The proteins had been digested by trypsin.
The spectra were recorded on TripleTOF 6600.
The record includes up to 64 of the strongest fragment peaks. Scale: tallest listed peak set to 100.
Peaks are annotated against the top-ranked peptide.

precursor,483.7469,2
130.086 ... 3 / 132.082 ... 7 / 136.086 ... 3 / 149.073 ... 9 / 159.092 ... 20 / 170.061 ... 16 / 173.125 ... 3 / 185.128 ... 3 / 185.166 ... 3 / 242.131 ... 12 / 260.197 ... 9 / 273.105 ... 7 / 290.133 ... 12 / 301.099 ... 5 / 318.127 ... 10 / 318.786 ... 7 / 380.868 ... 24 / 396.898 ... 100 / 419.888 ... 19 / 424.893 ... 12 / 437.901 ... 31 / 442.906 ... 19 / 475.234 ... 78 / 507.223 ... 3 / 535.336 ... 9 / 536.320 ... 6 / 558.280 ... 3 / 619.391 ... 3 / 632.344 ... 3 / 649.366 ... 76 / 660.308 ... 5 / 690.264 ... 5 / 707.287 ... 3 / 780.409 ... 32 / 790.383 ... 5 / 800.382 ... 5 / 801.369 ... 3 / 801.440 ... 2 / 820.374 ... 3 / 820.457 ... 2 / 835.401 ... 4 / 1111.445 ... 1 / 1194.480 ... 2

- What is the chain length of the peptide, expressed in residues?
  Number of residues: 7.

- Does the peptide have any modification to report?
  No modification to report.

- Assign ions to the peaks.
  260.197 y2
649.366 y5
780.409 y6
318.127 b2
707.287 b5
820.374 b6
130.086 y1-NH3
632.344 y5-NH3
690.264 b5-NH3
290.133 a2
475.234 prec-NH3²⁺
159.092 imm W

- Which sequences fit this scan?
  {"WMNFQLK": "90%"}

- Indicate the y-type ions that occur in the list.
  y2, y5 and y6.

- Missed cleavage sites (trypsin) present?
  Zero.

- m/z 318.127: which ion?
  At m/z 318.127: b2, corresponding to the first 2 residues (WM), charge 1+.